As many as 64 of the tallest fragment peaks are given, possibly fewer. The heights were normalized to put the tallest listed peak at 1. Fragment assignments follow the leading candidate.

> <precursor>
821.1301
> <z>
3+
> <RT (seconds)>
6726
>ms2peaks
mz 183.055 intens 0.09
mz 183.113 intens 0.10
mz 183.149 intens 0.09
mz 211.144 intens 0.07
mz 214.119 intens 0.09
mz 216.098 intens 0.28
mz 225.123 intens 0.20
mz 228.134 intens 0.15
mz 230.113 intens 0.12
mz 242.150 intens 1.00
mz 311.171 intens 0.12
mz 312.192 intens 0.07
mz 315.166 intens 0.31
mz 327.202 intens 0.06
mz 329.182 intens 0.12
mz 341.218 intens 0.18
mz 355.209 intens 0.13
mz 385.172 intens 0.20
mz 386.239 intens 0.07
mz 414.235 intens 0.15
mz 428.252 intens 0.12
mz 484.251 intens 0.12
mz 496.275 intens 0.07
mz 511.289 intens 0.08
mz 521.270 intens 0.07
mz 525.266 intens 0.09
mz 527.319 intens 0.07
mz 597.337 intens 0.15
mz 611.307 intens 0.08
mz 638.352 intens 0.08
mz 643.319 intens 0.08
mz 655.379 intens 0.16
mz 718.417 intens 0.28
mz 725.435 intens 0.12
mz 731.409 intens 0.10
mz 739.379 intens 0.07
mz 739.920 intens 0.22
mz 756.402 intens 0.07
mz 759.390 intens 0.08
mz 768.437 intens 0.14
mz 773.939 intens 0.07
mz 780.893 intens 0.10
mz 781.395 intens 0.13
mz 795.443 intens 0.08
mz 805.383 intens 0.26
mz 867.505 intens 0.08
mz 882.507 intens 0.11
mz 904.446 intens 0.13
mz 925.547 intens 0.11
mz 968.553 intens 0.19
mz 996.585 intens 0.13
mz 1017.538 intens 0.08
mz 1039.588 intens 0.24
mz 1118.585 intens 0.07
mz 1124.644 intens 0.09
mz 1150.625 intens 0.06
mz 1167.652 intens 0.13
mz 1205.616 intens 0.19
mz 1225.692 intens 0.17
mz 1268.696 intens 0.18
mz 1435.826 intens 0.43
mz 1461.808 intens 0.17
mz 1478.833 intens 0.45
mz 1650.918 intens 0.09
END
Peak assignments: internal PL-CO 183.149; internal PL 211.144; internal NV 214.119; internal TN 216.098; b_2-NH3 225.123; internal QV 228.134; internal TQ 230.113; b_2 242.150; internal QVT-H2O 311.171; internal PLT 312.192; internal VTN 315.166; internal NVL 327.202; internal QVT 329.182; b_3 341.218; y_3 355.209; internal K(carb)LE 414.235; internal TNVL 428.252; y_4 484.251; y_9-H2O++ 511.289; y_5 597.337; b_6-NH3 638.352; b_6 655.379; y_13-NH3++ 731.409; y_13++ 739.920; y_6 768.437; y_14-NH3++ 795.443; y_7 867.505; y_8 968.553; y_9 1039.588; y_10-NH3 1150.625; y_10 1167.652; y_11 1268.696; y_13-NH3 1461.808; y_13 1478.833
Interpretation: LQVTNVLSQPLTQATVK(carb)LEHAK (confidence 90%)
Modifications: carbamylation on K17; Chemical formula: C108H185N31O34; Intensity explained: 62%; Cleavages seen: 13 of 21; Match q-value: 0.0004; Protein match: Dolichyl-diphosphooligosaccharide--protein glycosyltransferase subunit 2 (RPN2, P04844); Neutral mass: 2460.368 Da; Order not shown by the fragments: L1-Q2, T4-V6, L7-Q9, P10-L11, H20-K22

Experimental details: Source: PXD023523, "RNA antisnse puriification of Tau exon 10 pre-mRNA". The origin of the sample is Homo sapiens. Sample conditions: strain: SH-SY5Y; material: cells; genotype: stably expressing Tau minigene; treatment: Tau minigene pre-mRNA probe pull-down; extract: RNA antisense purification after UV crosslinking. The digestion used trypsin. Fragmentation: HCD; instrument: Q Exactive HF.